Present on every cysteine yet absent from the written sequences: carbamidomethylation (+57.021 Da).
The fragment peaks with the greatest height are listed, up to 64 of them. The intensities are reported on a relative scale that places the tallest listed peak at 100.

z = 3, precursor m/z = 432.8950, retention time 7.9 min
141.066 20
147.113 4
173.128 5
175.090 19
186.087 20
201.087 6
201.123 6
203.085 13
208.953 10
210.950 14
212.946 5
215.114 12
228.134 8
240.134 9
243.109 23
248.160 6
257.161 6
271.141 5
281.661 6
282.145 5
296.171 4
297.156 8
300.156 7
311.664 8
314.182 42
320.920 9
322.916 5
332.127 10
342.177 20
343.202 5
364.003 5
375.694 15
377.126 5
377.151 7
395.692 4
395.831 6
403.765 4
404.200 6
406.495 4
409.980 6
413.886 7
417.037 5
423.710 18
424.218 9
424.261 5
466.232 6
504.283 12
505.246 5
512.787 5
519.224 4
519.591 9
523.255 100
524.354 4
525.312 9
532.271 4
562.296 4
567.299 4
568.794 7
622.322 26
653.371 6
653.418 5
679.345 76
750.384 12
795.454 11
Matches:
  YLRGGAGVGSMTK	0.99
Monoisotopic mass: 1295.6656 Da; Intensity explained: 47%; Bonds covered: 8 of 12; Source protein: Small ribosomal subunit protein eS19 (RPS19, P39019); Residues: 65-77; Measured neutral mass: 1295.663 Da
Peak annotations: 147.113 y1, 248.160 y2, 466.232 y4, 523.255 y5, 622.322 y6, 311.664 y6++, 679.345 y7, 750.384 y8, 375.694 y8++, 404.200 y9++, 505.246 y5-H2O, 395.692 y9-NH3++, 423.710 y10-H2O++, 186.087 GGA internal, 228.134 AGV internal, 243.109 GGAG internal, 377.151 GSMT internal

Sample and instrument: The material is from Homo sapiens. Sample details: treatment: vehicle (DMSO). The peptides come from proteins digested with trypsin. Acquired on Orbitrap Fusion Lumos with HCD.